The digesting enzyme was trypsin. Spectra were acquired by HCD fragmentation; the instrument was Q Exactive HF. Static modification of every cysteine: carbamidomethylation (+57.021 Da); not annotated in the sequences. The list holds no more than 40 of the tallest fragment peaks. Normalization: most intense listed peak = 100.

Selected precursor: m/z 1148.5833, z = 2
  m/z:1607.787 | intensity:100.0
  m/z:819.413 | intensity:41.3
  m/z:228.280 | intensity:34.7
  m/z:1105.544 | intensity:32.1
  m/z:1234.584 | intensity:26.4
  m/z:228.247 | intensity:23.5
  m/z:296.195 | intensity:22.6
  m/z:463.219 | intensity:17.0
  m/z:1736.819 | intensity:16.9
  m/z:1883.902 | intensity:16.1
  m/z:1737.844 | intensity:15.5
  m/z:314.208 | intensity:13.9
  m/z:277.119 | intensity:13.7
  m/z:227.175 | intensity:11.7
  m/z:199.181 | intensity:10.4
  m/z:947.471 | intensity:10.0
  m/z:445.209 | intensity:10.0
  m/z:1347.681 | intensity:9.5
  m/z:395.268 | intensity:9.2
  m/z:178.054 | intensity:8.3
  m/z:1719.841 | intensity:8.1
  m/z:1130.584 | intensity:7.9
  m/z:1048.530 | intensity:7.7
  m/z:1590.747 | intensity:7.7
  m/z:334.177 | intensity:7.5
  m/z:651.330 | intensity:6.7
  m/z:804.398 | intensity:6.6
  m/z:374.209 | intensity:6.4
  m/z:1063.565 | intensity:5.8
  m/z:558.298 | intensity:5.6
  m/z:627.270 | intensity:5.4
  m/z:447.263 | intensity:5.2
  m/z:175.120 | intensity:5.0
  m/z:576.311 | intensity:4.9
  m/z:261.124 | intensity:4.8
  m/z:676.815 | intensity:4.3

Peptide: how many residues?
It has 20 residues.

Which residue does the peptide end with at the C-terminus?
R, arginine.

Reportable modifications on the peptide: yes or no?
No, none.

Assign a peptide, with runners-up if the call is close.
{"IISVFEPYLEGTQPASNFQR": 0.99}

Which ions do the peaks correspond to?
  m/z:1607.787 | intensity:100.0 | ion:y14
  m/z:819.413 | intensity:41.3 | ion:y7
  m/z:228.280 | intensity:34.7 | ion:n/a
  m/z:1105.544 | intensity:32.1 | ion:y10
  m/z:1234.584 | intensity:26.4 | ion:y11
  m/z:228.247 | intensity:23.5 | ion:n/a
  m/z:296.195 | intensity:22.6 | ion:b3-H2O
  m/z:463.219 | intensity:17.0 | ion:internal SVFE
  m/z:1736.819 | intensity:16.9 | ion:y15
  m/z:1883.902 | intensity:16.1 | ion:y16
  m/z:1737.844 | intensity:15.5 | ion:n/a
  m/z:314.208 | intensity:13.9 | ion:b3
  m/z:277.119 | intensity:13.7 | ion:internal FE
  m/z:227.175 | intensity:11.7 | ion:b2
  m/z:199.181 | intensity:10.4 | ion:a2
  m/z:947.471 | intensity:10.0 | ion:y8
  m/z:445.209 | intensity:10.0 | ion:n/a
  m/z:1347.681 | intensity:9.5 | ion:y12
  m/z:395.268 | intensity:9.2 | ion:b4-H2O
  m/z:178.054 | intensity:8.3 | ion:n/a
  m/z:1719.841 | intensity:8.1 | ion:n/a
  m/z:1130.584 | intensity:7.9 | ion:n/a
  m/z:1048.530 | intensity:7.7 | ion:y9
  m/z:1590.747 | intensity:7.7 | ion:y14-NH3
  m/z:334.177 | intensity:7.5 | ion:internal SVF
  m/z:651.330 | intensity:6.7 | ion:y5
  m/z:804.398 | intensity:6.6 | ion:y14++
  m/z:374.209 | intensity:6.4 | ion:internal PYL
  m/z:1063.565 | intensity:5.8 | ion:n/a
  m/z:558.298 | intensity:5.6 | ion:n/a
  m/z:627.270 | intensity:5.4 | ion:n/a
  m/z:447.263 | intensity:5.2 | ion:internal ISVF
  m/z:175.120 | intensity:5.0 | ion:y1
  m/z:576.311 | intensity:4.9 | ion:n/a
  m/z:261.124 | intensity:4.8 | ion:internal PY
  m/z:676.815 | intensity:4.3 | ion:n/a